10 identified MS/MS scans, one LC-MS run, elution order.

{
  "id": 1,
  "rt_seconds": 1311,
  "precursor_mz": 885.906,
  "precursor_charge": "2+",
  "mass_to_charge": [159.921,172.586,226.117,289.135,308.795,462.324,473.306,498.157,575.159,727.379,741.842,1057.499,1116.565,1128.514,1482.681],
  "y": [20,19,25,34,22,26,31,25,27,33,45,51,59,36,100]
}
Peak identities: 1482.681 [y14], 1057.499 [y10], 741.842 [y14^2], 1128.514 [y11], 289.135 [b2], 727.379 [y6]
Interpretation: KC[Carbamidomethyl]PQEAGASDQPEPTR (confidence 0.90)
Modified residues: carbamidomethylation on C2
From protein: A-kinase anchor protein 5 (AKAP5, P24588)

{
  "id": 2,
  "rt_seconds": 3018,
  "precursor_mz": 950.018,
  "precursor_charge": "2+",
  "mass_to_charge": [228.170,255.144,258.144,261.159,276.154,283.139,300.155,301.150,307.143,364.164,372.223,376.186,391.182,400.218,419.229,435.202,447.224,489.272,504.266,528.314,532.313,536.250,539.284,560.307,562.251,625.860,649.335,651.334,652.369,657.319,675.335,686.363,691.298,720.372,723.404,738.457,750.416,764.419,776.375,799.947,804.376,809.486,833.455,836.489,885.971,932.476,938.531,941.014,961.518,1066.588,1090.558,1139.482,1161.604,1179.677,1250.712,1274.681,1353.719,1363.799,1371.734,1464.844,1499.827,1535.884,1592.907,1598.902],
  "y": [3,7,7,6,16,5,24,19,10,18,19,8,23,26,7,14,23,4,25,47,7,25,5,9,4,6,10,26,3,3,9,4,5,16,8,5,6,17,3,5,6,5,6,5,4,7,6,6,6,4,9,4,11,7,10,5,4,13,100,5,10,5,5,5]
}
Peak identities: 1371.734 [y13], 528.314 [b5], 400.218 [b4], 536.250 [y5], 372.223 [a4], 301.150 [b3], 364.164 [y3], 720.372 [y7], 435.202 [y4], 1363.799 [b13], 1161.604 [y11], 1499.827 [y14], 1250.712 [b12], 307.143 [y2], 649.335 [y6], 1090.558 [y10], 1179.677 [b11], 941.014 [precursor-18^2], 833.455 [y8], 938.531 [b9], 961.518 [y9], 625.860 [b12^2], 750.416 [y14^2], 283.139 [b3-18], 1592.907 [b16], 1535.884 [b15], 1274.681 [y12], 539.284 [internal-PLAEQ], 1464.844 [b14], 738.457 [b7], 1598.902 [y15], 799.947 [y15^2], 809.486 [b8], 1066.588 [b10], 686.363 [y13^2], 885.971 [y17^2], 1353.719 [y13-18], 652.369 [internal-PLAEQI], 228.170 [internal-VK]
Interpretation: KGDVKPLAEQIAITAGC[Carbamidomethyl]K (confidence 0.99)
Modified residues: carbamidomethylation on C17
From protein: Liver carboxylesterase 1 (CES1, P23141)

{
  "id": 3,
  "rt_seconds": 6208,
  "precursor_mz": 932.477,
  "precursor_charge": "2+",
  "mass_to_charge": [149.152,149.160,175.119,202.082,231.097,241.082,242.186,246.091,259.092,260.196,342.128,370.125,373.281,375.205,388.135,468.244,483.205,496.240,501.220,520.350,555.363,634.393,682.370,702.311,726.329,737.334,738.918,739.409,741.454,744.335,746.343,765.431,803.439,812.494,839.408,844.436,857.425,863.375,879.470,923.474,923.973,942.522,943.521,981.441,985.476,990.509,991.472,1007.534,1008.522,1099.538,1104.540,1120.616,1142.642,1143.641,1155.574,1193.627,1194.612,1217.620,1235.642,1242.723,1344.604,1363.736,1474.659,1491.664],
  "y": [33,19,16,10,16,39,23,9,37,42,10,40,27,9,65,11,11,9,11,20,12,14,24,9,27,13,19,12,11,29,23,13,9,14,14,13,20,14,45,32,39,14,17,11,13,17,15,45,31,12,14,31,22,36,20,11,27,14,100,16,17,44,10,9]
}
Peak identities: 1235.642 [y10], 388.135 [b3], 879.470 [y7], 1007.534 [y8], 1363.736 [y11], 260.196 [y2], 370.125 [b3-18], 241.082 [b2-18], 923.973 [precursor-17^2], 259.092 [b2], 923.474 [precursor-18^2], 1120.616 [y9], 744.335 [b6], 726.329 [b6-18], 373.281 [y3], 682.370 [y11^2], 242.186 [y2-18], 746.343 [b12^2], 857.425 [b7], 520.350 [y4], 738.918 [y12^2], 1344.604 [b11], 990.509 [y8-17], 231.097 [a2], 839.408 [b7-18], 634.393 [y5], 1217.620 [y10-18], 737.334 [b12-18^2], 985.476 [b8], 765.431 [y6], 1099.538 [b9], 501.220 [b4], 483.205 [b4-18], 1474.659 [b12-17], 803.439 [y13^2], 1491.664 [b12], 246.091 [internal-NM], 375.205 [internal-NFL]
Interpretation: EEELKDIQNMNFLLK (confidence 0.99)
Modified residues: none
From protein: Kinectin (KTN1, Q86UP2)

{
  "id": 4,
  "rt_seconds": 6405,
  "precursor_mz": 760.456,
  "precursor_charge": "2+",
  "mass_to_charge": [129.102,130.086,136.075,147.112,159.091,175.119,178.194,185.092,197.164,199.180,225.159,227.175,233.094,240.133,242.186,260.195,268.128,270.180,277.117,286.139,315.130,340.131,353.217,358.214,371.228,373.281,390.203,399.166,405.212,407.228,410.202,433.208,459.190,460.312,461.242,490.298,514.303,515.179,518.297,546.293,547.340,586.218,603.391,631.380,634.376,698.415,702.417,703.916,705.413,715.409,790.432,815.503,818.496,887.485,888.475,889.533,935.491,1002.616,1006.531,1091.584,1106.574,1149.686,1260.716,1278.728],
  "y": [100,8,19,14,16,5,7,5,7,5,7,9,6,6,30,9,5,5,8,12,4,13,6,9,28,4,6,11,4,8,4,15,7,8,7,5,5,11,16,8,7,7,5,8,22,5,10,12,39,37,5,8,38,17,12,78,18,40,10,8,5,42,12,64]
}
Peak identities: 129.102 [y1-18], 889.533 [y9], 1278.728 [y12], 1149.686 [y11], 1002.616 [y10], 705.413 [y7], 818.496 [y8], 242.186 [b2], 371.228 [b3], 634.376 [y6], 518.297 [b4], 147.112 [y1], 1260.716 [b12], 703.916 [y13^2], 702.417 [b6], 260.195 [y2], 227.175 [internal-LL], 631.380 [b5], 277.117 [internal-EF], 130.086 [y1-17], 460.312 [y4], 815.503 [b7], 547.340 [y5], 225.159 [b2-17], 461.242 [internal-EFLA], 390.203 [internal-EFL], 199.180 [internal-LL-28], 490.298 [a4], 373.281 [y3], 405.212 [internal-KEF]
Interpretation: LKEFLALASSSLLK (confidence 0.99)
Modified residues: none
From protein: Nck-associated protein 1 (NCKAP1, Q9Y2A7)

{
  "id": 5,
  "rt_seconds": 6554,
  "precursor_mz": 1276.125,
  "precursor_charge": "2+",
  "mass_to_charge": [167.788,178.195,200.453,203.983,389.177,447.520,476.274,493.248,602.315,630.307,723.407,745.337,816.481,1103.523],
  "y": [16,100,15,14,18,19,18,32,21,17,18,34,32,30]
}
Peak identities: 745.337 [b6], 493.248 [b4], 816.481 [y7], 602.315 [a5], 476.274 [y4], 630.307 [b5]
Interpretation: NLQHHDYSTYTFLDLNLELSK (confidence 0.90)
Modified residues: none
From protein: NADH dehydrogenase [ubiquinone] flavoprotein 3, mitochondrial (NDUFV3, P56181)

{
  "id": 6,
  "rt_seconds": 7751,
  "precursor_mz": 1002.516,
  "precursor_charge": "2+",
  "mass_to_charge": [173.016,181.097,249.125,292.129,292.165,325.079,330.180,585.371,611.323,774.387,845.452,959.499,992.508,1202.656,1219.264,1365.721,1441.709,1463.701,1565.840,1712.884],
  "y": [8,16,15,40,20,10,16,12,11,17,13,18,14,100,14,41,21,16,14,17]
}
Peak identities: 1202.656 [y11], 1365.721 [y12], 292.129 [b2], 1712.884 [y15], 1565.840 [y14], 992.508 [y9], 845.452 [y8], 585.371 [y6]
Interpretation: YQFSLYPIFMEGVGKPK (confidence 0.90)
Modified residues: none
From protein: Leptin receptor (LEPR, P48357)

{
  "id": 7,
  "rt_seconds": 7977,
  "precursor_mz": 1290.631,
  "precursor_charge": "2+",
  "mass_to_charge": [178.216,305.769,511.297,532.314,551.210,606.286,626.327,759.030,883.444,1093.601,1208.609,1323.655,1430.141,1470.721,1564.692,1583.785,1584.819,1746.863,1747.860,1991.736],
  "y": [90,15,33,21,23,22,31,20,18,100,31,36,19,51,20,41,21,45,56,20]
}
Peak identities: 1093.601 [y11], 1747.860 [y16+i], 1470.721 [y14], 1746.863 [y16], 1583.785 [y15], 1323.655 [y13], 511.297 [y5], 626.327 [y6], 1208.609 [y12], 606.286 [b6]
Interpretation: AVYSNADIYLFDDPLSAVDAHVGK (confidence 0.90)
Modified residues: none
From protein: Multidrug resistance-associated protein 1 (ABCC1, P33527)

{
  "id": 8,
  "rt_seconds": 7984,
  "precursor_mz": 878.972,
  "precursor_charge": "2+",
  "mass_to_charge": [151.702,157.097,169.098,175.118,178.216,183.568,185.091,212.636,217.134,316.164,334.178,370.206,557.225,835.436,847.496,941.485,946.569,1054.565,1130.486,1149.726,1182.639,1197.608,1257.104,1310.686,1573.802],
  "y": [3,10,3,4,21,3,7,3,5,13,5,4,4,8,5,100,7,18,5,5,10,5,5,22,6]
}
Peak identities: 941.485 [y9], 1310.686 [y13], 1054.565 [y10], 316.164 [b3-18], 1182.639 [y11], 334.178 [b3], 175.118 [y1], 370.206 [internal-LGAQ], 169.098 [b2-18]
Interpretation: VSFLGAQLPPEVAAMAR (confidence 0.90)
Modified residues: none
From protein: COMM domain-containing protein 5 (COMMD5, Q9GZQ3)

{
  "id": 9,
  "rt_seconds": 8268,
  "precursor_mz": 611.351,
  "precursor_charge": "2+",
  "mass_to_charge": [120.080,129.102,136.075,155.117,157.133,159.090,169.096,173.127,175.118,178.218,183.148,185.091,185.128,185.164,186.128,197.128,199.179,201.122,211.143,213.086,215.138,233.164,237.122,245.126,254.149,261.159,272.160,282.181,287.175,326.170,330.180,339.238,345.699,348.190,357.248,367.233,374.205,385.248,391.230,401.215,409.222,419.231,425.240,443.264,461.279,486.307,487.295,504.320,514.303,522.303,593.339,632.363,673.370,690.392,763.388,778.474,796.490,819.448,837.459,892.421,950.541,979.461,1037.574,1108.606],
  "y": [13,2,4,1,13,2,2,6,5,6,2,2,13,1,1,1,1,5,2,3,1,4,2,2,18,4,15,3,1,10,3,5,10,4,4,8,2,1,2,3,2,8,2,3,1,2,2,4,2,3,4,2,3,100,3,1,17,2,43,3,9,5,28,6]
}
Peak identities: 690.392 [y6], 837.459 [y7], 1037.574 [y9], 254.149 [b3-18], 272.160 [b3], 120.080 [Imm-F], 157.133 [a2], 185.128 [b2], 345.699 [y6^2], 950.541 [y8], 419.231 [y7^2], 367.233 [b4-18], 1108.606 [y10], 173.127 [internal-SL-28], 201.122 [internal-SL], 175.118 [y1], 233.164 [internal-LF-28], 357.248 [a4], 348.190 [internal-SLF], 593.339 [y5], 261.159 [internal-LF], 330.180 [internal-SLF-18], 673.370 [y6-17], 282.181 [internal-PAL], 522.303 [y4], 514.303 [b5-18], 819.448 [y7-18], 245.126 [y2-17], 409.222 [y3], 169.096 [internal-PA], 385.248 [b4]
Interpretation: LASLFPALFSR (confidence 0.99)
Modified residues: none
From protein: Multiple inositol polyphosphate phosphatase 1 (MINPP1, Q9UNW1)

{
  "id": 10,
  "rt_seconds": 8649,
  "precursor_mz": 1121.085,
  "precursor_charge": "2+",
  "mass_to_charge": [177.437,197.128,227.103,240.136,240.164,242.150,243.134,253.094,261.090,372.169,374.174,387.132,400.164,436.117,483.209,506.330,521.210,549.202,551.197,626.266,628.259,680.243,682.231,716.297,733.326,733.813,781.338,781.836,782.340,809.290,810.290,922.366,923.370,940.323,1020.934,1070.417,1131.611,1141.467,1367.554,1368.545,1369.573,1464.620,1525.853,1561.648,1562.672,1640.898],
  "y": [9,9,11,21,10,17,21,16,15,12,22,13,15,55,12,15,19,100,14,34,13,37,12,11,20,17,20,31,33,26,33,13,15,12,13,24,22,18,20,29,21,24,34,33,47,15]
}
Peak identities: 1525.853 [y13], 1131.611 [y9], 242.150 [b3], 1640.898 [y14], 506.330 [y4], 716.297 [b7]
Interpretation: GALETEDPALIYDYAIVLFK (confidence 0.90)
Modified residues: none
From protein: Protein sel-1 homolog 3 (SEL1L3, Q68CR1)
Likely also present: C[Carbamidomethyl]EYLMELMTPAAC[Carbamidomethyl]PEPPPEAPTEDDHDEL (3+, m/z 1119.80): 628.259 [y5], 1070.417 [y9], 1141.467 [y10], 1367.554 [y12], 1561.648 [y14]

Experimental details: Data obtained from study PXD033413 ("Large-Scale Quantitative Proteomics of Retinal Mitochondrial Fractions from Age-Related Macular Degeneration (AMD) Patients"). Species of origin: Homo sapiens. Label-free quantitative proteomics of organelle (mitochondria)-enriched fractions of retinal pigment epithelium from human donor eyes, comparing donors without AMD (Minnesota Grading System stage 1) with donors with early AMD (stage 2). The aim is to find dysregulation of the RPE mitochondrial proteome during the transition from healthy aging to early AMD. The sample: material: retinal pigment epithelium, organelle-enriched fraction; clinical group: early AMD (Minnesota Grading System stage 2). Protein digestion was performed with trypsin. The instrument used was Orbitrap Fusion Lumos.